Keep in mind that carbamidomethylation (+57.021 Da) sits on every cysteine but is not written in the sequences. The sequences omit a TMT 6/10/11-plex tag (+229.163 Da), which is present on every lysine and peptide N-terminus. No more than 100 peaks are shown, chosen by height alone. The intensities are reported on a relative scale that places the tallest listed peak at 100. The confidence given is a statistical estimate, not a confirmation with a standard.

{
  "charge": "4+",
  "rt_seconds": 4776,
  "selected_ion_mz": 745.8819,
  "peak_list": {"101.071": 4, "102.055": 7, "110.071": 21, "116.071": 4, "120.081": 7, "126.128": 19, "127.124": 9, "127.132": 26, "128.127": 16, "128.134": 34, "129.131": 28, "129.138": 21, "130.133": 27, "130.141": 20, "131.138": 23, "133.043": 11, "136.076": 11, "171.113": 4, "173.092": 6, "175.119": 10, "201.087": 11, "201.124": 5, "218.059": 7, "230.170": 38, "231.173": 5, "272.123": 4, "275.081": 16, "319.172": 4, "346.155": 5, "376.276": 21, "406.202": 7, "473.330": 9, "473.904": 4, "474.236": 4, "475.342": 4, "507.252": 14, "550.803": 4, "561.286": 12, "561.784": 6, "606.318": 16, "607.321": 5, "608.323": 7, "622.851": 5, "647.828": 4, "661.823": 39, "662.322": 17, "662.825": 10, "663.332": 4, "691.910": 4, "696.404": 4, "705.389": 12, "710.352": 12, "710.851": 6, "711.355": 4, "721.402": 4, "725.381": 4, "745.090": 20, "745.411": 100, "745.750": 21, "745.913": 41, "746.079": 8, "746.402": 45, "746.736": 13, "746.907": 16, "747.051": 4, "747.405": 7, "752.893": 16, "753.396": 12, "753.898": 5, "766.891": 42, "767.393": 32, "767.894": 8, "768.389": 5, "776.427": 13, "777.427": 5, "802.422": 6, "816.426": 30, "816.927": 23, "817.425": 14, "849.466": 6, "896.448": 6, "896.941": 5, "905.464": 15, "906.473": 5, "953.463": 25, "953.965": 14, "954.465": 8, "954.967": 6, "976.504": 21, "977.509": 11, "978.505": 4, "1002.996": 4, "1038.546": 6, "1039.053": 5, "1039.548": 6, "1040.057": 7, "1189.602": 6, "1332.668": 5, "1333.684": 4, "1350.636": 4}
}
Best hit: DSCKGDSGGPLVCGGVAEAVVTSGSR [strong]
Mods: only the fixed ones
Chemical formula: C116[13C]8H208N34[15N]2O44S2
Precursor error: +6.3 ppm
Explained intensity: 62%
Bonds covered: 16 of 25
Protein match: Complement factor D (CFD, A0A8C0S7R6)
Organism: Canis lupus
Neutral mass: 2979.498 Da
Order not fixed by the main ion series: D1-D6, S7-G9, G24-S25
Annotation:
m/z 766.891: b11++
m/z 661.823: b9++
m/z 230.170: intact tag
m/z 128.134: reporter
m/z 767.393: b11++ M+1
m/z 816.426: b12++
m/z 129.131: reporter
m/z 130.133: reporter
m/z 127.132: reporter
m/z 953.463: b15++
m/z 816.927: b12++ M+1
m/z 131.138: reporter
m/z 129.138: reporter
m/z 976.504: y10
m/z 130.141: reporter
m/z 126.128: reporter
m/z 662.322: b9++ M+1
m/z 606.318: y6
m/z 128.127: reporter
m/z 275.081: internal CGG
m/z 905.464: y9
m/z 953.965: b15++ M+1
m/z 507.252: y5
m/z 817.425: b12++ M+2
m/z 776.427: y8
m/z 710.352: b10++
m/z 705.389: y7
m/z 561.286: b6++
m/z 133.043: C(cam) immonium
m/z 201.087: internal AE
m/z 977.509: y10 M+1
m/z 175.119: y1
m/z 662.825: b9++ M+2
m/z 127.124: reporter
m/z 767.894: b11++ M+2
m/z 954.465: b15++ M+2
m/z 406.202: y4
m/z 102.055: E immonium
m/z 218.059: internal CG
m/z 954.967: b15++ M+3
m/z 896.448: b13++
m/z 561.784: b6++ M+1
m/z 710.851: b10++ M+1
m/z 1189.602: y13
m/z 173.092: internal AE-CO
m/z 906.473: y9 M+1
m/z 777.427: y8 M+1
m/z 607.321: y6 M+1
m/z 768.389: b11++ M+3
m/z 201.124: internal VT
m/z 231.173: intact tag M+1
m/z 711.355: b10++ M+2
m/z 272.123: internal AEA
m/z 1002.996: b16++
m/z 319.172: y3
m/z 978.505: y10 M+2
m/z 171.113: internal VA
m/z 663.332: b9++ M+3

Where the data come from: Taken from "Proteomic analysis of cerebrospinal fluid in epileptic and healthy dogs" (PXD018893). Derived from Canis lupus familiaris. Experimental condition: material: cerebrospinal fluid. Proteolytic enzyme: trypsin. The instrument in this experiment was Q Exactive Plus.